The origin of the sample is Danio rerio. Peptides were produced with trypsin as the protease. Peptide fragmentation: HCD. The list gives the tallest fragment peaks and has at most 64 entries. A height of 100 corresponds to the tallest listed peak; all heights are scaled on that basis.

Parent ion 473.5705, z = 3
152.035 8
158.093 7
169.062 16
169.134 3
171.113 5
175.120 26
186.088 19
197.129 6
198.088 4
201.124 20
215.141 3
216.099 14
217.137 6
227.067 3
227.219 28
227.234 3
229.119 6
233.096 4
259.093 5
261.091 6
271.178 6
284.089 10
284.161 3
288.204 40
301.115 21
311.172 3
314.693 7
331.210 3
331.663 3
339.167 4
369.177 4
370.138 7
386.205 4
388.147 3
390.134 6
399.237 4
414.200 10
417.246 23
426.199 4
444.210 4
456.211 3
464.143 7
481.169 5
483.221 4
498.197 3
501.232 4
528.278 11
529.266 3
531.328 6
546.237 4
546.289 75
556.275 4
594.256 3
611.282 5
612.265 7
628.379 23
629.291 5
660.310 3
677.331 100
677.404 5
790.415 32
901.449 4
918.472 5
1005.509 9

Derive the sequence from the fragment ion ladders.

With a charge of 3+, the precursor at m/z 473.5705 amounts to 1417.690 Da as a neutral molecule.

y series | from C-terminus | start H2O + H+ (19.018):
y1 175.120: +156.102 = R
y2 288.204: +113.084 = L/I
y3 417.246: +129.042 = E
y4 546.289: +129.043 = E
y5 677.331: +131.042 = M
y6 790.415: +113.084 = L/I
y7 918.472: +128.057 = Q
y8 1005.509: +87.037 = S
Taking the last y ion from MH+ leaves 413.19 = a stretch that the mass alone does not identify

b series read N-terminus first; origin at a proton (1.007):
b2 186.088: +185.081 = possibly A + N, or G + Q (order not shown)
b3 301.115: +115.027 = D
b4 414.200: +113.085 = L/I
b5 501.232: +87.032 = S
b6 629.291: +128.059 = Q

These singly charged ions give only part of the sequence: (185.081 Da)DLSQLMEELR. Any L could be I.

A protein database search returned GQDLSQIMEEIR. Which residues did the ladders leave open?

185.081 Da is GQ, whose residues add up to 185.080.
Peptide mass: 1417.687 Da (calculated).

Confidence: very strong
Fragment annotation: 175.120 = y1, 288.204 = y2, 417.246 = y3, 546.289 = y4, 677.331 = y5, 339.167 = y5^2+, 790.415 = y6, 918.472 = y7, 1005.509 = y8, 186.088 = b2, 301.115 = b3, 414.200 = b4, 501.232 = b5, 629.291 = b6, 271.178 = y2-NH3, 399.237 = y3-H2O, 528.278 = y4-H2O, 529.266 = y4-NH3, 660.310 = y5-NH3, 901.449 = y7-NH3, 169.062 = b2-NH3, 284.089 = b3-NH3, 483.221 = b5-H2O, 611.282 = b6-H2O, 612.265 = b6-NH3, 158.093 = a2, 386.205 = a4, 198.088 = internal SQ-H2O, 201.124 = internal LS, 216.099 = internal SQ, 229.119 = internal DL, 233.096 = internal ME-CO, 259.093 = internal EE, 261.091 = internal ME, 390.134 = internal MEE, 444.210 = internal QDLS